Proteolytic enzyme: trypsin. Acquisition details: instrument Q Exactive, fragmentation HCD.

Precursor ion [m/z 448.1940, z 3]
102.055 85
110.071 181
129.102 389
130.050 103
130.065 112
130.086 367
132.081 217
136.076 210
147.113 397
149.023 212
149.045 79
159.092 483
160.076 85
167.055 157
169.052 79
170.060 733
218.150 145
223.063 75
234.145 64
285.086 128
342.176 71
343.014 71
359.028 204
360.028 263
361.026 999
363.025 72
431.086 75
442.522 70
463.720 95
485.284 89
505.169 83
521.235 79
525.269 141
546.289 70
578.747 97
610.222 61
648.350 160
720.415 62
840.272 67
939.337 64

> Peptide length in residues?
Length: 12 residues.

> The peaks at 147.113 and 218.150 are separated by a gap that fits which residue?
Spacing 71.037 -> alanine (A), residue mass 71.037.

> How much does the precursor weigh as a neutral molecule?
1341.560 Da, calculated as (m/z − 1.00728) × 3.

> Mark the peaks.
159.092 [W immonium], 147.113 [y1], 129.102 [y1-H2O], 130.086 [y1-NH3], 110.071 [H immonium], 218.150 [y2], 578.747 [y11²⁺], 463.720 [y9²⁺], 505.169 [b9-NH3²⁺], 521.235 [y10²⁺], 342.176 [y6²⁺], 442.522 [parent-NH3³⁺], 546.289 [y5]

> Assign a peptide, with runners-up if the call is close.
WDDGADHDNVAK
Match confidence: 0.99

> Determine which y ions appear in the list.
y1, y2, y5, y6, y9, y10 and y11.

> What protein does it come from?
Jacalin-related lectin 10 (JAL10, Q8GWI7, Arabidopsis thaliana), residues 37 to 48; the same sequence is also encoded elsewhere (other genes: 5).

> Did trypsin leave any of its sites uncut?
Count: 0.